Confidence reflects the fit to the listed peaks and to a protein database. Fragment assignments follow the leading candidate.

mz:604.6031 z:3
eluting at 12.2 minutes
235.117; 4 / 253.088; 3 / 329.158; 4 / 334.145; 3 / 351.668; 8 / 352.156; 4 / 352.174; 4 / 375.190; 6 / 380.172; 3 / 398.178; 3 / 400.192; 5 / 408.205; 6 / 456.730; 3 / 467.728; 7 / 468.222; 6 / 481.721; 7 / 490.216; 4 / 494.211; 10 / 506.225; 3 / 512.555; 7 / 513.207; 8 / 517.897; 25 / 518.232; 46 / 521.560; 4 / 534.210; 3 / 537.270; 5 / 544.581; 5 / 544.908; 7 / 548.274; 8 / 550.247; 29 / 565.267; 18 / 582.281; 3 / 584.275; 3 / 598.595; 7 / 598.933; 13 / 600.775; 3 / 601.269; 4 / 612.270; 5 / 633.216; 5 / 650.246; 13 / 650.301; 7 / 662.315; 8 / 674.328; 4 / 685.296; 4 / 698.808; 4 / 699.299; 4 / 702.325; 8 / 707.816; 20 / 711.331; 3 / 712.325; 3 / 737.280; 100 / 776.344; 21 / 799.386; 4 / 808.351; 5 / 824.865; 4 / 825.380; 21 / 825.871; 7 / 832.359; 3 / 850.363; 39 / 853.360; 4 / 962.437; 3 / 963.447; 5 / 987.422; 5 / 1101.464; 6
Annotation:
375.190 y3 +EAR
490.216 y4 +D
650.246 y5 +C[Carbamidomethyl]
737.280 y6 +S
850.363 y7 +L
987.422 y8 +H
494.211 y8++
1101.464 y9 +N
600.775 y10++ +V
650.301 y11++ +V
707.816 y12++ +D
776.344 y13++ +H
517.897 y13+++
824.865 y14++ +P
550.247 y14+++
398.178 b3 +YPH
513.207 b4 +D
612.270 b5 +V
711.331 b6 +V
825.380 b7 +N
962.437 b8 +H
481.721 b8++
633.216 y5-NH3
832.359 y7-H2O
698.808 y12-H2O++
699.299 y12-NH3++
380.172 b3-H2O
808.351 b7-NH3
584.275 a5
598.595 precursor-H2O+++
598.933 precursor-NH3+++
235.117 int. PH
352.156 int. HDV
548.274 int. PHDVV
662.315 int. PHDVVN
518.232 y13+++ isotope
Interpretation: YPHDVVNHLSC[Carbamidomethyl]DEAR, probability 99%
Calculated mass: 1810.8057 Da; Error: -10.0 ppm; Neutral mass: 1810.787 Da; Residues whose order the peaks leave open: E13-R15

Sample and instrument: Sample details: organism: Macaca fascicularis; material: sperm. The peptides result from digestion with trypsin. Acquisition instrument: timsTOF Pro.